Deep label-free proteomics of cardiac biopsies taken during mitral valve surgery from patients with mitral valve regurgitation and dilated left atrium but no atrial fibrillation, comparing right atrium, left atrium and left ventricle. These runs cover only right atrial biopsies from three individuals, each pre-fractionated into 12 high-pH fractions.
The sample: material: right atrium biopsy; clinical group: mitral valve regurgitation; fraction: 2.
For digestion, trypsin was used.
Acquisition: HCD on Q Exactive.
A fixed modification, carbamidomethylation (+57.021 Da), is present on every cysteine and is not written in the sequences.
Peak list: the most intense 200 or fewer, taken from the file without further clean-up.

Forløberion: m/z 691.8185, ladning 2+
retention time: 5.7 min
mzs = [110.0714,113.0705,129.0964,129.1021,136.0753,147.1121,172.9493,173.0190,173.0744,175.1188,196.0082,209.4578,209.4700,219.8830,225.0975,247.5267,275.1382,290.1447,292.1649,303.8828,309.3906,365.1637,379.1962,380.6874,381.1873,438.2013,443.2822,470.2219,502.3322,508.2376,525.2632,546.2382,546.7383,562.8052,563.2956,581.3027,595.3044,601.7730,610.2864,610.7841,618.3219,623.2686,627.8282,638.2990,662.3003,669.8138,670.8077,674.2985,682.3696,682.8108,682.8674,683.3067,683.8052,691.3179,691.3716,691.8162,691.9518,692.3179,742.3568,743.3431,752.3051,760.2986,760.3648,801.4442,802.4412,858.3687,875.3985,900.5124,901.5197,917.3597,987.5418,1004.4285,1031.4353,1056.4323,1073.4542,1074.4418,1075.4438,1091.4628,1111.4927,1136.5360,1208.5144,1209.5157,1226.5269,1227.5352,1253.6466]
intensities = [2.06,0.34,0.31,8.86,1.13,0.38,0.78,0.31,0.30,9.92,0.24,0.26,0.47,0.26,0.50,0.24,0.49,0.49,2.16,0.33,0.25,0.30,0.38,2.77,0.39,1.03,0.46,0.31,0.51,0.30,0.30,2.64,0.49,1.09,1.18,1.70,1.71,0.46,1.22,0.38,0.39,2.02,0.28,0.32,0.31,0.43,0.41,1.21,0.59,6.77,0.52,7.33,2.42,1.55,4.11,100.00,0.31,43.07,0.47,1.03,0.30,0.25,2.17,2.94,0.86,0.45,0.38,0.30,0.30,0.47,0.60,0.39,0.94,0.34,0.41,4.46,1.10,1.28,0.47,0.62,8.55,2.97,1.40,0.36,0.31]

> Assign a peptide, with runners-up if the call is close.
YKSEDEANRDR 99%

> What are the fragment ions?
691.8162 precursor++, 692.3179 precursor++ isotope, 175.1188 y1, 1208.5144 b10, 683.3067 precursor-NH3++, 682.8108 precursor-H2O++, 1074.4418 y9-NH3, 1209.5157 b10 isotope, 380.6874 y6++, 546.2382 y9++, 683.8052 precursor-NH3++ isotope, 760.3648 y6, 292.1649 b2, 623.2686 b5, 1091.4628 y9, 610.2864 y10++, 136.0753 Y immonium, 1075.4438 y9-NH3 isotope, 438.2013 y7++, 743.3431 y6-NH3, 275.1382 b2-NH3, 546.7383 y9++ isotope, 290.1447 y2, 742.3568 y6-H2O, 601.7730 y10-NH3++, 858.3687 y7-NH3, 1073.4542 y9-H2O, 381.1873 y6++ isotope, 1004.4285 y8, 610.7841 y10++ isotope, 875.3985 y7, 379.1962 b3, 752.3051 b6, 508.2376 b4
Probable co-eluting peptide: KEHSVPSDKQVK, charge 2, m/z 691.38; its peaks: 147.1121 y1, 502.3322 y4, 581.3027 b5, 801.4442 y7, 900.5124 y8, 987.5418 y9, 1253.6466 y11